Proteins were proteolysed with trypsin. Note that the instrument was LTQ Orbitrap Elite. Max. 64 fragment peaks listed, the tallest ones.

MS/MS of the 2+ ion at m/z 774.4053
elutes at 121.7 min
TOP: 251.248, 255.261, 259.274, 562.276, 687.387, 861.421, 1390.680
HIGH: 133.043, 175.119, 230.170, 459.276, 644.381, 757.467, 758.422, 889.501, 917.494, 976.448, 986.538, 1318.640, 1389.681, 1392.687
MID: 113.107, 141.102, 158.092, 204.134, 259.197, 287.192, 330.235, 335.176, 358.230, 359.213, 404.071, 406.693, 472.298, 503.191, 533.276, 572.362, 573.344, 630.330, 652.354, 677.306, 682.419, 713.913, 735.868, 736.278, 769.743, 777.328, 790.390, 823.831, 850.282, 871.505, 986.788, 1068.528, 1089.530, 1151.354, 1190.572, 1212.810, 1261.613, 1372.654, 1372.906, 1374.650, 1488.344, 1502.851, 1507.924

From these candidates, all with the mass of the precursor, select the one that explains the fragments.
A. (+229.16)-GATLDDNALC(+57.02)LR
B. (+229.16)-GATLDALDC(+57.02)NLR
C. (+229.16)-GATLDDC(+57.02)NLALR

B, (+229.16)-GATLDALDC(+57.02)NLR. Matched ions (b and y): 11 for A, 17 for B and 11 for C.

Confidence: 0.99
What each peak is:
| m/z | ion |
|---|---|
| 133.043 | immonium C(cam) |
| 158.092 | y1-NH3 |
| 175.119 | y1 |
| 230.170 | whole tag |
| 259.197 | a1 |
| 287.192 | b1 |
| 330.235 | a2 |
| 358.230 | b2 |
| 459.276 | b3 |
| 503.191 | internal LDC(+57.02)N |
| 562.276 | y4 |
| 572.362 | b4 |
| 677.306 | y5 |
| 687.387 | b5 |
| 758.422 | b6 |
| 790.390 | y6 |
| 861.421 | y7 |
| 871.505 | b7 |
| 976.448 | y8 |
| 986.538 | b8 |
| 1089.530 | y9 |
| 1190.572 | y10 |
| 1261.613 | y11 |